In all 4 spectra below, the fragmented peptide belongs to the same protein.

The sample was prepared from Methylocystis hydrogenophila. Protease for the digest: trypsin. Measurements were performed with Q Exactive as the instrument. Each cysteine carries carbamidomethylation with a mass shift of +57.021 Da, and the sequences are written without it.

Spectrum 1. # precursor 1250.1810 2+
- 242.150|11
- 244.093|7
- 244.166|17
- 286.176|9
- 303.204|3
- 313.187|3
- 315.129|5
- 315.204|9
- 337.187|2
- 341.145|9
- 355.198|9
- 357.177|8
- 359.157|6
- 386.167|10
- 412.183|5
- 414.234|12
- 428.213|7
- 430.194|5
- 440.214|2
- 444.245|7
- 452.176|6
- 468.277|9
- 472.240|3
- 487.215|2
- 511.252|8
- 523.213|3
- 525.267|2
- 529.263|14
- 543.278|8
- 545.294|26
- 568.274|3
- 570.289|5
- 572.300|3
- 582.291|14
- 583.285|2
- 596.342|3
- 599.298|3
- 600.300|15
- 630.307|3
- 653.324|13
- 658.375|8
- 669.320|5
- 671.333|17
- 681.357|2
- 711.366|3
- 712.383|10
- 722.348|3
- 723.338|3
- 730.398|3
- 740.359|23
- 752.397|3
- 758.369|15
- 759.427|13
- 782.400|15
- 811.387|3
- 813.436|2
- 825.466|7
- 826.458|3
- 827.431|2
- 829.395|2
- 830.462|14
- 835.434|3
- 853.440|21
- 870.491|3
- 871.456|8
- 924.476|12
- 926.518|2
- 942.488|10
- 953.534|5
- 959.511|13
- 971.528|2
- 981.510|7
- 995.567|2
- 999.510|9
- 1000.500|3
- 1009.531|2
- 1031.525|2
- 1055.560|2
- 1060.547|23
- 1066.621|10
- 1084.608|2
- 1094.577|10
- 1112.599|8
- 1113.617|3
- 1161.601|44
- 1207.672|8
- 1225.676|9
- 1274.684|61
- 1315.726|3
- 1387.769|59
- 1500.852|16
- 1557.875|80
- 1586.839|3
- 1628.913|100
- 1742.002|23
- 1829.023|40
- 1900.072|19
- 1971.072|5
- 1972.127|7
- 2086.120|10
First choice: TALQDAASIAGLIITTEATITEAPK
Match probability: 99%
Fragment matches:
- 244.166: y2
- 315.204: y3
- 444.245: y4
- 545.294: y5
- 658.375: y6
- 759.427: y7
- 830.462: y8
- 959.511: y9
- 1060.547: y10
- 1161.601: y11
- 1274.684: y12
- 1387.769: y13
- 1500.852: y14
- 1557.875: y15
- 1628.913: y16
- 1742.002: y17
- 1829.023: y18
- 1900.072: y19
- 2086.120: y21
- 286.176: b3
- 414.234: b4
- 529.263: b5
- 600.300: b6
- 671.333: b7
- 758.369: b8
- 871.456: b9
- 942.488: b10
- 999.510: b11
- 1112.599: b12
- 1225.676: b13
- 813.436: y8-17
- 511.252: b5-18
- 582.291: b6-18
- 653.324: b7-18
- 740.359: b8-18
- 853.440: b9-18
- 924.476: b10-18
- 981.510: b11-18
- 1094.577: b12-18
- 1207.672: b13-18
- 572.300: a6
- 1084.608: a12
- 242.150: internal LQ
- 244.093: internal QD
- 313.187: internal ALQ
- 315.129: internal QDA
- 357.177: internal LQD
- 386.167: internal QDAA
- 428.213: internal ALQD

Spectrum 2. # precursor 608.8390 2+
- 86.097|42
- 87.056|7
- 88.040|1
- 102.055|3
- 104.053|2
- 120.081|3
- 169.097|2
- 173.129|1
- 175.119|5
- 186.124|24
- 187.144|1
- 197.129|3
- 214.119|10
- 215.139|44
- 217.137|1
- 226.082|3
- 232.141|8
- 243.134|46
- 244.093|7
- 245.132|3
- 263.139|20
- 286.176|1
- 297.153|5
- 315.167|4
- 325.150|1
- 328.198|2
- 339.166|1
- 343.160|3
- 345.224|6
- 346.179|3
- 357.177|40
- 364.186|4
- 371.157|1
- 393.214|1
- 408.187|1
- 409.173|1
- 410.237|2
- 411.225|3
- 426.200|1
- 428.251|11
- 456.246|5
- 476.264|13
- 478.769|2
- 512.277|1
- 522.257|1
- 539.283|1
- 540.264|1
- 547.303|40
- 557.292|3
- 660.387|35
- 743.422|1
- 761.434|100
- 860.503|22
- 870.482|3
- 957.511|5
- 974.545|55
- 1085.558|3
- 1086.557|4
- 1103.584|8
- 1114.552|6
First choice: LENVTLAMLGR
Match probability: 99%
Fragment matches:
- 175.119: y1
- 232.141: y2
- 345.224: y3
- 476.264: y4
- 547.303: y5
- 660.387: y6
- 761.434: y7
- 860.503: y8
- 974.545: y9
- 1103.584: y10
- 243.134: b2
- 357.177: b3
- 456.246: b4
- 557.292: b5
- 328.198: y3-17
- 743.422: y7-18
- 957.511: y9-17
- 478.769: y9-18^2+
- 1086.557: y10-17
- 339.166: b3-18
- 539.283: b5-18
- 540.264: b5-17
- 215.139: a2
- 428.251: a4
- 186.124: internal NV-28
- 214.119: internal NV
- 217.137: internal ML-28
- 226.082: internal EN-18
- 244.093: internal EN
- 245.132: internal ML
- 286.176: internal TLA
- 315.167: internal NVT
- 325.150: internal ENV-18
- 343.160: internal ENV
- 86.097: Imm-L/I
- 87.056: Imm-N
- 102.055: Imm-E
- 104.053: Imm-M

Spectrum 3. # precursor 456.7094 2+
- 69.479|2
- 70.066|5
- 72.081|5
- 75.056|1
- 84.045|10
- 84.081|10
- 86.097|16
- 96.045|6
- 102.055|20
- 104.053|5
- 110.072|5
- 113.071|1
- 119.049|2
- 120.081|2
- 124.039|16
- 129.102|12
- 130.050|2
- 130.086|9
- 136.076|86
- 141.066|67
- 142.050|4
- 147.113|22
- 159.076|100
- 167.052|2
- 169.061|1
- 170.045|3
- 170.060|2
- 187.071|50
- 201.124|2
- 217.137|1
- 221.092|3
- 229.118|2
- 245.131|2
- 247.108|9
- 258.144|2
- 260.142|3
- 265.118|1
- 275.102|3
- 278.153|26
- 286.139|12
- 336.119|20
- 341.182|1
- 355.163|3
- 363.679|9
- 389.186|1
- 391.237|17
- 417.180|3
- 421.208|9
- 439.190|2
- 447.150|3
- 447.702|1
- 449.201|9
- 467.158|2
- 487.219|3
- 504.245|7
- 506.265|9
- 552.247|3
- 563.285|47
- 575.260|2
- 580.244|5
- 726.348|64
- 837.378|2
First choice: GEYGDLMK
Match probability: 99%
Fragment matches:
- 147.113: y1
- 278.153: y2
- 391.237: y3
- 506.265: y4
- 563.285: y5
- 726.348: y6
- 363.679: y6^2+
- 187.071: b2
- 129.102: y1-18
- 130.086: y1-17
- 260.142: y2-18
- 355.163: y6-17^2+
- 837.378: y7-18
- 169.061: b2-18
- 159.076: a2
- 447.702: precursor-18^2+
- 201.124: internal DL-28
- 217.137: internal LM-28
- 221.092: internal YG
- 229.118: internal DL
- 245.131: internal LM
- 286.139: internal GDL
- 336.119: internal YGD
- 417.180: internal GDLM
- 449.201: internal YGDL
- 84.045: Imm-E-18
- 84.081: Imm-K-17
- 86.097: Imm-L/I
- 102.055: Imm-E
- 104.053: Imm-M
- 136.076: Imm-Y

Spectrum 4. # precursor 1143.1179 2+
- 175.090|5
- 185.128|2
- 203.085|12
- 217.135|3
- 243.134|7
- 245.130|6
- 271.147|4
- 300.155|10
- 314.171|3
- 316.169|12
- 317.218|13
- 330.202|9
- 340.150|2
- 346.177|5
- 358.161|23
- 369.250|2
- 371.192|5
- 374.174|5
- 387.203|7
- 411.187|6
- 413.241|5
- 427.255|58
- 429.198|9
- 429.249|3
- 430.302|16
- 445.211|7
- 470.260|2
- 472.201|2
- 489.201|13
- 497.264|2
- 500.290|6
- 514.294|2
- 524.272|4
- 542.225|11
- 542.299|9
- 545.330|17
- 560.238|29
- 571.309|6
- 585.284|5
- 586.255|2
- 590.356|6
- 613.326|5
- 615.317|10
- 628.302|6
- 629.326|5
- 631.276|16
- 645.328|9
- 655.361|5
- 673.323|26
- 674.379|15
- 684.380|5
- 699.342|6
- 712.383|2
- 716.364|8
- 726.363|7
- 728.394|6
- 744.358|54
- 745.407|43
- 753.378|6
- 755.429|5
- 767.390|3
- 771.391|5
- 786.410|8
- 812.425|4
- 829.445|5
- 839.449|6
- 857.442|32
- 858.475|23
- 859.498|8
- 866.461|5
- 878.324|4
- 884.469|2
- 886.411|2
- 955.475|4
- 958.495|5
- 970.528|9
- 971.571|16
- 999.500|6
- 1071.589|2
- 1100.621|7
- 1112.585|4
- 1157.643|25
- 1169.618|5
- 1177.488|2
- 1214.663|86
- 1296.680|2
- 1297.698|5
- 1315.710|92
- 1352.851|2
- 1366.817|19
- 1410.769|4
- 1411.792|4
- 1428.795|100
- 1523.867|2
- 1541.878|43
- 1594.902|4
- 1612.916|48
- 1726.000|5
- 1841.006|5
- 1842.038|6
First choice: AMLEDIAILTGGELIAEDLGIK
Match probability: 99%
Fragment matches:
- 317.218: y3
- 430.302: y4
- 545.330: y5
- 674.379: y6
- 745.407: y7
- 971.571: y9
- 1100.621: y10
- 1157.643: y11
- 1214.663: y12
- 1315.710: y13
- 1428.795: y14
- 1541.878: y15
- 1612.916: y16
- 1726.000: y17
- 203.085: b2
- 316.169: b3
- 445.211: b4
- 560.238: b5
- 673.323: b6
- 744.358: b7
- 857.442: b8
- 970.528: b9
- 1297.698: y13-18
- 1523.867: y15-18
- 1594.902: y16-18
- 542.225: b5-18
- 175.090: a2
- 645.328: a6
- 716.364: a7
- 829.445: a8
- 185.128: internal IA
- 217.135: internal ML-28
- 243.134: internal LE
- 245.130: internal ML
- 300.155: internal DIA
- 314.171: internal IAE
- 340.150: internal LED-18
- 358.161: internal LED
- 374.174: internal MLE
- 413.241: internal DIAI
- 427.255: internal ELIA
- 429.198: internal EDIA
- 489.201: internal MLED

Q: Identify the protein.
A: Chaperonin GroEL (groL, A0ABX6EJM1, Methylocystis rosea).

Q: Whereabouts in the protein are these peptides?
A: AMLEDIAILTGGELIAEDLGIK (287-308), LENVTLAMLGR (309-319), GEYGDLMK (484-491), TALQDAASIAGLIITTEATITEAPK (503-527).

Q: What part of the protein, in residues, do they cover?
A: The protein has 545 residues and they cover 66 of them (12%).